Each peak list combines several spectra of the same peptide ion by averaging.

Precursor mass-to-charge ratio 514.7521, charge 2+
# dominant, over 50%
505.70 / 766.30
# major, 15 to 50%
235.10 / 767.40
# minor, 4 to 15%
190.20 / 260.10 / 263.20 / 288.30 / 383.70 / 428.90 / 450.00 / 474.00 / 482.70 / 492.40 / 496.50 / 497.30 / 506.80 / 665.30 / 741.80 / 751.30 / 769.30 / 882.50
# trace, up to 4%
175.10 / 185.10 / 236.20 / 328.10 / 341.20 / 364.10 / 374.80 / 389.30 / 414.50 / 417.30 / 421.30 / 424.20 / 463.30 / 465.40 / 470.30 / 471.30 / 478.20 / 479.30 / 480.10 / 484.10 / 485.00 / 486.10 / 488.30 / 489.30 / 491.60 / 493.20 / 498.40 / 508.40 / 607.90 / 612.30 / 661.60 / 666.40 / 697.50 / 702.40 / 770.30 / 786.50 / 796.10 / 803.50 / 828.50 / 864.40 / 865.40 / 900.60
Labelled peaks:
  260.10 y2
  665.30 y5
  766.30 y6
  865.40 y7
  263.20 b2
  769.30 b6
  882.50 b7
  751.30 b6-H2O
  864.40 b7-H2O
  235.10 a2
  612.30 a5
  505.70 prec-H2O++
  666.40 y5 M+1
  767.40 y6 M+1
  770.30 b6 M+1
Candidate: YVTM[+15.9949]EELK
Assignment confidence: confident
Next best: none
Elemental formula: C45H73N9O16S
Monoisotopic mass: 1027.4896 Da
Share of listed intensity explained: 65%
Backbone bonds with an ion: 5 of 7
Protein: Isopentenyl-diphosphate delta-isomerase (idi1, Q10132)

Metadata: Derived from Schizosaccharomyces pombe. Precursor fragmentation: CID. Fragments were measured at unit resolution, so match them within 0.5 m/z.